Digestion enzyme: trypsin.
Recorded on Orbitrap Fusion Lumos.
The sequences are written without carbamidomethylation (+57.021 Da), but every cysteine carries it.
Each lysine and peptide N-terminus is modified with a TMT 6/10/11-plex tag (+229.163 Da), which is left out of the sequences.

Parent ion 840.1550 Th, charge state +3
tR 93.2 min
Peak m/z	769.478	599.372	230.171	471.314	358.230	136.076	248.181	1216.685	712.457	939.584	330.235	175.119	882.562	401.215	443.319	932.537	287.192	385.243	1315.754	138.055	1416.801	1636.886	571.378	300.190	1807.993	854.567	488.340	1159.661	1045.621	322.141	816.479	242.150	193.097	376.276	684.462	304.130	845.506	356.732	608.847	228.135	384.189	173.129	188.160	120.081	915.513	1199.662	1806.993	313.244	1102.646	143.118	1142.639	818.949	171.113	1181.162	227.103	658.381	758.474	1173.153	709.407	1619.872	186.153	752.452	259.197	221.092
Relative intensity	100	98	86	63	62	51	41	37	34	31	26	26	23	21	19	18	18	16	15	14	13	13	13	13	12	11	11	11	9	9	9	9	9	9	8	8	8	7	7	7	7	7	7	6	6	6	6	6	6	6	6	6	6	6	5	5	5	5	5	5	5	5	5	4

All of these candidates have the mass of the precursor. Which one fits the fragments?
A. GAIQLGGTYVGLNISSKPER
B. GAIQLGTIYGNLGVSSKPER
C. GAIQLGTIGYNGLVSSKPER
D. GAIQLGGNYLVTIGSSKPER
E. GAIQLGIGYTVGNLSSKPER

E: GAIQLGIGYTVGNLSSKPER.

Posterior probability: 99%
Fragment matches: [(175.119, "y1+"), (401.215, "y3+"), (758.474, "y4+"), (845.506, "y5+"), (932.537, "y6+"), (1045.621, "y7+"), (1159.661, "y8+"), (1216.685, "y9+"), (608.847, "y9++"), (1315.754, "y10+"), (658.381, "y10++"), (1416.801, "y11+"), (1636.886, "y13+"), (818.949, "y13++"), (1806.993, "y15+"), (287.192, "b1+"), (358.230, "b2+"), (471.314, "b3+"), (599.372, "b4+"), (712.457, "b5+"), (769.478, "b6+"), (882.562, "b7+"), (939.584, "b8+"), (1102.646, "b9+"), (384.189, "y3-NH3+"), (915.513, "y6-NH3+"), (1142.639, "y8-NH3+"), (1199.662, "y9-NH3+"), (1619.872, "y13-NH3+"), (752.452, "b6-NH3+"), (259.197, "a1+"), (330.235, "a2+"), (443.319, "a3+"), (571.378, "a4+"), (684.462, "a5+"), (854.567, "a7+"), (143.118, "internal-LG-CO"), (171.113, "internal-LG"), (193.097, "internal-GY-CO"), (221.092, "internal-GY"), (227.103, "internal-PE"), (228.135, "internal-NL"), (242.150, "internal-IQ"), (304.130, "internal-GYT-H2O"), (322.141, "internal-GYT"), (136.076, "Y immonium"), (230.171, "cleaved tag"), (1807.993, "y15+ isotope")]